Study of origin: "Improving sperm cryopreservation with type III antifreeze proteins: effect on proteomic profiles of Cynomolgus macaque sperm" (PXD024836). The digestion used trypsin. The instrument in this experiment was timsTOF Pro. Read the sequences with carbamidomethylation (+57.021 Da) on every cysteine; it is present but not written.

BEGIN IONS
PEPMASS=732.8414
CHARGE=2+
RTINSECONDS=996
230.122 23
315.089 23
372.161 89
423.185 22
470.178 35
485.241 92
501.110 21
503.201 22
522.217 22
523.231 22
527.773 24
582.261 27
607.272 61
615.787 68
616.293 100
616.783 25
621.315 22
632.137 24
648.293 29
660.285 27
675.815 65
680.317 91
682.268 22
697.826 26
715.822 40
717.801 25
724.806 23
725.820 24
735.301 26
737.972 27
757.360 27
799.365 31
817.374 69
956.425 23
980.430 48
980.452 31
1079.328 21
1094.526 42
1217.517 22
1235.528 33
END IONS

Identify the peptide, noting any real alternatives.
AYHIYHEEFQK (prob. 99%)

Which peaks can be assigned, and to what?
372.161 b3 | 485.241 b4 | 522.217 b8²⁺ | 607.272 y9-NH3²⁺ | 615.787 y9²⁺ | 616.293 y9²⁺ iso1 | 648.293 b5 | 680.317 y5 | 799.365 y6-H2O | 817.374 y6 | 980.452 y7